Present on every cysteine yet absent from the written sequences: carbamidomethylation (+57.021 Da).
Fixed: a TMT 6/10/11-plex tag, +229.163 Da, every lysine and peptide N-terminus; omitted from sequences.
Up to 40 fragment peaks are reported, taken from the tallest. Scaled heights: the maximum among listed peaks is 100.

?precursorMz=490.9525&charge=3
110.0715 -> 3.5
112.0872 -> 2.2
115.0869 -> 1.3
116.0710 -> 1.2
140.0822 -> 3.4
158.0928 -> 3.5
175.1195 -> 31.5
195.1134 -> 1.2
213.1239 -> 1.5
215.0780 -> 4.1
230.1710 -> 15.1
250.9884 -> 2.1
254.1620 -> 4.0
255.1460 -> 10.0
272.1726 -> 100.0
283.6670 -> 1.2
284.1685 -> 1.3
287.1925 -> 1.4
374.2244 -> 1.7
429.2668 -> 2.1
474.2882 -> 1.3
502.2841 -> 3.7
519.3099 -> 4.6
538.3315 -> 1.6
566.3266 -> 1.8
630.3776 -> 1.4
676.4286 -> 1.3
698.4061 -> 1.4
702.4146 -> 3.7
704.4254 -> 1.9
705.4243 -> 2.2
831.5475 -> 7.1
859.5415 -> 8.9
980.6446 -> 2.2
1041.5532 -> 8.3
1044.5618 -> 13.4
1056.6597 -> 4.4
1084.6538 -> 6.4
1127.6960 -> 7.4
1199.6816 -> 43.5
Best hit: GSQKPQDPR
Estimated probability: 0.99
Alternative assignments: -
Calculated monoisotopic mass: 1469.8356 Da | Error: +0.0 ppm | Intensity explained: 77% | Order not fixed by the main ion series: P5-Q6
Fragment ions:
ion	m/z
y1 +R	175.1195
y2 +P	272.1726
b1 +G	287.1925
b2 +S	374.2244
b3 +Q	502.2841
b4 +K	859.5415
b6 +PQ	1084.6538
b7 +D	1199.6816
y1-NH3	158.0928
y2-H2O	254.1620
y2-NH3	255.1460
a3	474.2882
a4	831.5475
a6	1056.6597
int. KPQD	698.4061
immonium R-NH3	112.0872
intact tag	230.1710

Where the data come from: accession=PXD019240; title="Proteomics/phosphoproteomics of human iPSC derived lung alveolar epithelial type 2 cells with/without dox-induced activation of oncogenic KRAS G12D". Material from Homo sapiens was analysed. Protein digestion was performed with trypsin. Tandem mass spectra were obtained on Q Exactive HF-X. The peak lists were processed by MaxQuant, which moves fragments of known charge to their 1+ m/z.